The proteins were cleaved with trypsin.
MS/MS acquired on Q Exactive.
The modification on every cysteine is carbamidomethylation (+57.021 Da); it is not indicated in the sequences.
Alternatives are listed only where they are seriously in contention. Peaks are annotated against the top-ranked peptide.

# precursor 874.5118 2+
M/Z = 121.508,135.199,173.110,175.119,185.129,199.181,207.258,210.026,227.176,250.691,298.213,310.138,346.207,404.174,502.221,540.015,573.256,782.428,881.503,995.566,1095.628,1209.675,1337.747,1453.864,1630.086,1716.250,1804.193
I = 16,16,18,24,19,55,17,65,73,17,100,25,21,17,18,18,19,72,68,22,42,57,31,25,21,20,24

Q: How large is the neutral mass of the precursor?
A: 1747.009 Da = 2 × (m/z − 1.00728).

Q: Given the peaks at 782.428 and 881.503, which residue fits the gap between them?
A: Difference 99.075, in line with valine (V) (residue mass 99.068).

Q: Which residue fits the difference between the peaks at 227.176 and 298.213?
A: The residue matching the gap of 71.037 is alanine (A), residue mass 71.037.

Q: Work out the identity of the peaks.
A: {"175.119": "y1", "782.428": "y7", "881.503": "y8", "1095.628": "y10", "1209.675": "y11", "227.176": "b2", "298.213": "b3", "199.181": "a2", "185.129": "int(IA)"}

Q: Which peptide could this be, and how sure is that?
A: IIALQNTLVSNVGHIR 99%

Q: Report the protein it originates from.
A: Uncharacterized protein (LtaPh_2007100, A0A640KFB2, Leishmania tarentolae), residues 187 to 202.

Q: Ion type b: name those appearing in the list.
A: b2 and b3.